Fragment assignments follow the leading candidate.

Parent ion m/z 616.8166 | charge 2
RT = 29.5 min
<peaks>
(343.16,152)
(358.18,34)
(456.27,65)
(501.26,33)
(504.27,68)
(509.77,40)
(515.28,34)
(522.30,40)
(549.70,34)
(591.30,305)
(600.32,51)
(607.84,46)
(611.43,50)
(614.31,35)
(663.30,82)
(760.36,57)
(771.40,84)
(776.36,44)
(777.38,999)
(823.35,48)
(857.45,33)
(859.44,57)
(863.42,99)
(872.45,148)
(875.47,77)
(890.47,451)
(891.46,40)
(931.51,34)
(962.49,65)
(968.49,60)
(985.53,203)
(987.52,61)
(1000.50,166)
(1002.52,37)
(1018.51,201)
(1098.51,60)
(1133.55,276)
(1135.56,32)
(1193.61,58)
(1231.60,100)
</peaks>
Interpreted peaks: y(4) (504.27), y(5) +S (591.30), y(6) +W (777.38), y(7) +L (890.47), y(8) +Q (1018.51), y(8)(2+) (509.77), y(9) +D (1133.55), b(3) +VDQ (343.16), y(6)-NH3 (760.36), y(7)-H2O (872.45), y(8)-H2O (1000.50)
Hits: {"VDQLWSDLEK": "99%"}
PTMs: none | Molecular formula: C55H85N13O19 | Cleavages seen: 6 of 9 | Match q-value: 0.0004 | Order not fixed by the main ion series: D7-K10

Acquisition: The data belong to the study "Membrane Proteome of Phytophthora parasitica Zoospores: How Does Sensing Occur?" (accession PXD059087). Source organism: Phytophthora nicotianae. The sample: material: zoospore flagella membrane fraction; time: zoospore stage; medium: V8 liquid medium, then 2% water agar for 7 days, zoospores released in water; extract: membrane-enriched (Mem-PER), SDS-PAGE gel band in-gel tryptic digest. Digest: trypsin. The experiment used timsTOF Pro as its mass spectrometer.